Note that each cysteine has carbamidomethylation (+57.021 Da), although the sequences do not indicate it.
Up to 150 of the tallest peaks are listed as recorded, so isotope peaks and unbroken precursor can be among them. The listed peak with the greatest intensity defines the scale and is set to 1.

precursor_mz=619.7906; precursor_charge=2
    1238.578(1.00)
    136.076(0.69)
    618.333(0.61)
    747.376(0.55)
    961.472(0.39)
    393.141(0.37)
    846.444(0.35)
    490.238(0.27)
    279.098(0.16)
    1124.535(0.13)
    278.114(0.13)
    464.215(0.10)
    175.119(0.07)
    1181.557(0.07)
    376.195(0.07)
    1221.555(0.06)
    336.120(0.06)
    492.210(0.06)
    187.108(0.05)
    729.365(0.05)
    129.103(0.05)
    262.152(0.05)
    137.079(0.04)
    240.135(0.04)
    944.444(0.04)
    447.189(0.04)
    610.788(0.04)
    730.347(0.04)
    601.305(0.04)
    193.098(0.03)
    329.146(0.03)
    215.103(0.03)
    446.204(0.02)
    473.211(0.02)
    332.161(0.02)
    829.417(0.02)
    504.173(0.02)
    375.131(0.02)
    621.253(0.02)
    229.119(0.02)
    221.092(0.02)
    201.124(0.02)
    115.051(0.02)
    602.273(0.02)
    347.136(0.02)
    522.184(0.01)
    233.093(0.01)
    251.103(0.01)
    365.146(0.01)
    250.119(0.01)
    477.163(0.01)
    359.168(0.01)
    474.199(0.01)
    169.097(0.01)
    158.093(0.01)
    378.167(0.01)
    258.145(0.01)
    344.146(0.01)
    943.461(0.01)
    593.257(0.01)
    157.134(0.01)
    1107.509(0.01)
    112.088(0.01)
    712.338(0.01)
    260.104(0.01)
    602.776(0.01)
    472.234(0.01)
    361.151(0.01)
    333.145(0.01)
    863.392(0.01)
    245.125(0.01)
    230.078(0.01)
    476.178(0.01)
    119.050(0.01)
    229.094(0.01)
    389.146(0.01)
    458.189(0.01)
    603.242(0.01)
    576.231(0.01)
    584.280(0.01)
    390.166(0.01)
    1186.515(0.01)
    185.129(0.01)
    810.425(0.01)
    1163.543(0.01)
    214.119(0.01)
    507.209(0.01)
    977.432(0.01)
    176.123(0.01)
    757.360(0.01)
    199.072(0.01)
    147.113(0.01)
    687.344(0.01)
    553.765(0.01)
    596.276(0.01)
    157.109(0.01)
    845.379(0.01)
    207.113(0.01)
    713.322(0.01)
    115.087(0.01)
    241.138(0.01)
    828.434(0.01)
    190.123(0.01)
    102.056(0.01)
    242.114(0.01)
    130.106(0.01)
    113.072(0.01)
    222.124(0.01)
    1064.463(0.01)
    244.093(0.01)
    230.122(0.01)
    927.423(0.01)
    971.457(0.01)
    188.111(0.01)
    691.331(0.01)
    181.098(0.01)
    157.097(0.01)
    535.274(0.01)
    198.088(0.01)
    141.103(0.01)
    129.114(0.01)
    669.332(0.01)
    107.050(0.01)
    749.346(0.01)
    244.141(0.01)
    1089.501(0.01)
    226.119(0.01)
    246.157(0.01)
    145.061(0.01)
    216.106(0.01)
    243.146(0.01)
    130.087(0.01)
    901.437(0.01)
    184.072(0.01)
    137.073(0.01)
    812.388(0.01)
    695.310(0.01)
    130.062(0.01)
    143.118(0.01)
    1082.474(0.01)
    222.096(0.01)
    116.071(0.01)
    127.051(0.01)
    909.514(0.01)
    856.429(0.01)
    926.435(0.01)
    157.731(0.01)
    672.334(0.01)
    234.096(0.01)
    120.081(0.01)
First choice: GGYDVEKNNSR, probability 99%
Elemental formula: C50H79N17O20
Precursor error: -1.7 ppm
Matched intensity: 81%
Backbone bonds with an ion: 9 of 10
Peptide ends: one end was not made by the enzyme
Order taken from the database: E6-K7
Fragment matches: imm E at 102.056, imm R-17 at 112.088, b2 at 115.051, imm R at 129.114, imm Y at 136.076, imm Y iso1 at 137.079, y1-18 at 157.109, y1-17 at 158.093, y1 at 175.119, y1 iso1 at 176.123, internal DV-28 at 187.108, internal DV-28 iso1 at 188.111, internal GY-28 at 193.098, internal VE-28 at 201.124, internal DV at 215.103, internal DV iso1 at 216.106, internal GY at 221.092, internal GY iso1 at 222.096, internal NN at 229.094, internal VE at 229.119, internal VE iso1 at 230.122, internal EK-18 at 240.135, internal EK-18 iso1 at 241.138, internal KN at 243.146, y2-18 at 244.141, y2-17 at 245.125, a3 at 250.119, internal YD-28 at 251.103, internal EK at 258.145, b3-18 at 260.104, y2 at 262.152, b3 at 278.114, internal YD at 279.098, internal GYD at 336.120, internal DVE at 344.146, y3-17 at 359.168, a4 at 365.146, b4-18 at 375.131, y3 at 376.195, internal YDV at 378.167, b4 at 393.141, a5 at 464.215, y4-17 at 473.211, b5-18 at 474.199, y4 at 490.238, b5 at 492.210, internal YDVE at 507.209, y9-18(2+) at 553.765, y5-17 at 601.305, b6-18 at 603.242, prec-18(2+) at 610.788, y6-18 at 729.365, y6-17 at 730.347, y6 at 747.376, b7 at 749.346, y7-18 at 828.434, y7-17 at 829.417, b8-18 at 845.379, y7 at 846.444, b8 at 863.392, y8-18 at 943.461, y8-17 at 944.444, y8 at 961.472, b9 at 977.432, b10 at 1064.463, y9-17 at 1107.509, y9 at 1124.535, y10-18 at 1163.543, y10 at 1181.557, prec at 1238.578

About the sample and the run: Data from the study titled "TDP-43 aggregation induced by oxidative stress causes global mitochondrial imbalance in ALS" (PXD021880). Organism(s): Mus musculus. The digest was prepared with trypsin. Data were collected on Q Exactive HF. Fragment m/z values are singly charged equivalents where a charge could be assigned, and as recorded otherwise.